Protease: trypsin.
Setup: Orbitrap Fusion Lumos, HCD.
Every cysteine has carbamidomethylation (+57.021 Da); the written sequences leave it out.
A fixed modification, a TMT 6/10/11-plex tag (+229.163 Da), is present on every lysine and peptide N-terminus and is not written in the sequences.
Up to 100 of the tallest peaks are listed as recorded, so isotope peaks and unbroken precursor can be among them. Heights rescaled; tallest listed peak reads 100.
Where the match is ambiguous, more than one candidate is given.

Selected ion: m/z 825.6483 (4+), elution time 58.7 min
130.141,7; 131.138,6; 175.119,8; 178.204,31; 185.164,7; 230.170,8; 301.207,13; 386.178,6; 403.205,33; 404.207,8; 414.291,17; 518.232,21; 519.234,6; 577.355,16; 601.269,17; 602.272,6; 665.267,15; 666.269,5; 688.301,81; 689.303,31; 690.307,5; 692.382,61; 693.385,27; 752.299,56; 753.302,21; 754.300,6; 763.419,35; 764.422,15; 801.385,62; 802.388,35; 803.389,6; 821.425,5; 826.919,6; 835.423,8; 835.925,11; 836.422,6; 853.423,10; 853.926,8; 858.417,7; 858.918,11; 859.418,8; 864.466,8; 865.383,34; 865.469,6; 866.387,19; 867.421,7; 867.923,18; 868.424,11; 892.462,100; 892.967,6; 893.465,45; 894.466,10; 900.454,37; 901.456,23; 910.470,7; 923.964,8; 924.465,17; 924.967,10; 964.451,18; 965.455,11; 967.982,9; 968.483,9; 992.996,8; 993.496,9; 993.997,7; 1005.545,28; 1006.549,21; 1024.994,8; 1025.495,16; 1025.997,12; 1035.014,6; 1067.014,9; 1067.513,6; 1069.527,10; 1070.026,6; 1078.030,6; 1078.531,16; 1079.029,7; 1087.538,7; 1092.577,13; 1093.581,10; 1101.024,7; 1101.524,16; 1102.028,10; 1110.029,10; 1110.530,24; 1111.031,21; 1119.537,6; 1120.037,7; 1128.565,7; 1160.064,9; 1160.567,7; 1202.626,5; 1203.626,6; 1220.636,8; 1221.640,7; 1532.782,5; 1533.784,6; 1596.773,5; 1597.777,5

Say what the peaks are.
175.119 is y1, 403.205 is y3, 518.232 is y4, 665.267 is y5, 752.299 is y6, 865.383 is y7, 964.451 is y8, 301.207 is b1, 414.291 is b2, 577.355 is b3, 692.382 is b4, 763.419 is b5, 892.462 is b6, 1005.545 is b7, 1092.577 is b8, 1220.636 is b9, 1596.773 is b12, 867.421 is b13(2+), 923.964 is b14(2+), 1024.994 is b16(2+), 386.178 is y3-NH3, 601.269 is y5-CH4SO, 688.301 is y6-CH4SO, 801.385 is y7-CH4SO, 900.454 is y8-CH4SO, 1202.626 is b9-H2O, 1532.782 is b12-CH4SO, 858.417 is b13-H2O(2+), 1067.014 is b17-NH3(2+), 1110.029 is b18-H2O(2+), 1110.530 is b18-NH3(2+), 1160.064 is b19-NH3(2+), 864.466 is a6, 230.170 is whole tag, 130.141 is reporter ion, 131.138 is reporter ion, 404.207 is y3+i, 519.234 is y4+i, 602.272 is y5-CH4SO+i, 666.269 is y5+i, 689.303 is y6-CH4SO+i, 690.307 is y6-CH4SO+2i, 693.385 is b4+i, 753.302 is y6+i, 754.300 is y6+2i, 764.422 is b5+i, 802.388 is y7-CH4SO+i, 803.389 is y7-CH4SO+2i, 858.918 is b13-H2O(2+)+i, 859.418 is b13-H2O(2+)+2i, 865.469 is a6+i, 866.387 is y7+i, 893.465 is b6+i, 894.466 is b6+2i, 901.456 is y8-CH4SO+i, 924.465 is b14(2+)+i, 924.967 is b14(2+)+2i, 965.455 is y8+i, 1006.549 is b7+i, 1025.495 is b16(2+)+i, 1025.997 is b16(2+)+2i, 1067.513 is b17-NH3(2+)+i, 1093.581 is b8+i, 1111.031 is b18-NH3(2+)+i, 1160.567 is b19-NH3(2+)+i, 1203.626 is b9-H2O+i, 1221.640 is b9+i, 1533.784 is b12-CH4SO+i, 1597.777 is b12+i

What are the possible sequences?
ALYDAELSQM(ox)QTHISDTSVVLSM(ox)DNNR
Est. probability: 99%

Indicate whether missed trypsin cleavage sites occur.
There are none.

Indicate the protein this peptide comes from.
Keratin, type II cytoskeletal 6A (KRT6A, P02538, Homo sapiens), residues 300 to 326; number of other genes with the same peptide: 1.

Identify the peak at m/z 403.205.
The peak at m/z 403.205 is assigned to y3, which represents the last 3 residues (NNR), charge 1+.